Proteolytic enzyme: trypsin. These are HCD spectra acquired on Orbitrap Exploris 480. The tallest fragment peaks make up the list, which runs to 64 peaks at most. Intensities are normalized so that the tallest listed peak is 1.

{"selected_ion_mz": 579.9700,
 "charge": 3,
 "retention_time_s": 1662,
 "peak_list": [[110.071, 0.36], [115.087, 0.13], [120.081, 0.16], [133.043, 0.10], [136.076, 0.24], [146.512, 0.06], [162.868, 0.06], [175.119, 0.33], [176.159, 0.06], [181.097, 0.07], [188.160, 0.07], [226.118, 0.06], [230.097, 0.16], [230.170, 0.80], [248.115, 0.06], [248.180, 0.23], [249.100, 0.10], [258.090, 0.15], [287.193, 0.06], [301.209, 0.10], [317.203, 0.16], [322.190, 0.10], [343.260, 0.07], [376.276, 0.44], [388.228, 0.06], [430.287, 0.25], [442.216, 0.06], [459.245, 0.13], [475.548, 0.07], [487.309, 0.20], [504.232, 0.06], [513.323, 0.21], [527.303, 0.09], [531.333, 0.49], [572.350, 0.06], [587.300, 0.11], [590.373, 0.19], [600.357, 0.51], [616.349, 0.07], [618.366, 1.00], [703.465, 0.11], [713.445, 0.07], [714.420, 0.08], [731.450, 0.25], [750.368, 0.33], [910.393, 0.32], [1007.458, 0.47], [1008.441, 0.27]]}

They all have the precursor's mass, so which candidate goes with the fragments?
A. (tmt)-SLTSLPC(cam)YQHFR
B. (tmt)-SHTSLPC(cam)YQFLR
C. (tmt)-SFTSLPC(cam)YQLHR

Answer: A ((tmt)-SLTSLPC(cam)YQHFR).

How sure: very strong, 99%
Peak assignments: 110.071: H immonium | 120.081: F immonium | 133.043: C(cam) immonium | 136.076: Y immonium | 175.119: y1 | 230.097: int(PC(cam)-CO) | 230.170: tag ion | 258.090: int(PC(cam)) | 317.203: b1 | 322.190: y2 | 430.287: b2 | 442.216: y3-NH3 | 459.245: y3 | 504.232: y7²⁺ | 513.323: b3-H2O | 531.333: b3 | 587.300: y4 | 590.373: a4 | 600.357: b4-H2O | 618.366: b4 | 713.445: b5-H2O | 731.450: b5 | 750.368: y5 | 910.393: y6 | 1007.458: y7